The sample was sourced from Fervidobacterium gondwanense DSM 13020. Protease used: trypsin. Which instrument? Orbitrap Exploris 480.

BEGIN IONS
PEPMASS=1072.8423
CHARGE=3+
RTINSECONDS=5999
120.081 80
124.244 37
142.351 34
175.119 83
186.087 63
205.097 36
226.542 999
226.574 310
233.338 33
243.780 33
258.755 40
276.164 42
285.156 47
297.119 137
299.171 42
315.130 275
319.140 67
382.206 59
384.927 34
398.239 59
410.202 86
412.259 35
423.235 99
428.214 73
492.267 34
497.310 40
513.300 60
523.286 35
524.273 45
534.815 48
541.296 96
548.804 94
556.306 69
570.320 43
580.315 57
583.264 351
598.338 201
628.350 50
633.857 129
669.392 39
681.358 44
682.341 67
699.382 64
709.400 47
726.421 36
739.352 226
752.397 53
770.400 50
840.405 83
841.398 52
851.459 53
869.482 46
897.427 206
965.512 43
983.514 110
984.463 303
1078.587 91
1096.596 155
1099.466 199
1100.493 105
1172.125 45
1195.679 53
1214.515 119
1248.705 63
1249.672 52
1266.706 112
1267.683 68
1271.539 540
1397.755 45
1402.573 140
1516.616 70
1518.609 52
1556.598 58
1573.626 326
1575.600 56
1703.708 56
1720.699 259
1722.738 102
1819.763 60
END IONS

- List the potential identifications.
  EGQLLGTAVNIVAMVFGNMGDDSGTGVC(cam)FTR
How sure: high
Close rivals: none

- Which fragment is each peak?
  m/z 120.081: Imm-F
m/z 175.119: y1
m/z 186.087: int. GQ
m/z 205.097: int. FG
m/z 276.164: y2
m/z 285.156: int. AVN
m/z 297.119: b3-18
m/z 299.171: int. GQL
m/z 315.130: b3
m/z 319.140: int. FGN
m/z 398.239: int. AVNI
m/z 410.202: b4-18
m/z 423.235: y3
m/z 428.214: b4
m/z 513.300: a5
m/z 523.286: b5-18
m/z 524.273: b5-17
m/z 541.296: b5
m/z 580.315: b6-18
m/z 583.264: y4
m/z 681.358: b7-18
m/z 682.341: y5
m/z 739.352: y6
m/z 752.397: b8-18
m/z 770.400: b8
m/z 840.405: y7
m/z 851.459: b9-18
m/z 869.482: b9
m/z 897.427: y8
m/z 965.512: b10-18
m/z 983.514: b10
m/z 984.463: y9
m/z 1078.587: b11-18
m/z 1096.596: b11
m/z 1099.466: y10
m/z 1195.679: b12
m/z 1214.515: y11
m/z 1248.705: b13-18
m/z 1249.672: b13-17
m/z 1266.706: b13
m/z 1271.539: y12
m/z 1397.755: b14
m/z 1402.573: y13
m/z 1516.616: y14
m/z 1556.598: y15-17
m/z 1573.626: y15
m/z 1703.708: y16-17
m/z 1720.699: y16
m/z 1819.763: y17

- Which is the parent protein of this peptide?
  Pyruvate, phosphate dikinase (SAMN02745226_00613, A0A1M7S7Q3), residues 234 to 264.

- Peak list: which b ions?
  b3, b4, b5, b8, b9, b10, b11, b12, b13 and b14.

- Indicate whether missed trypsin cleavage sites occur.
  None.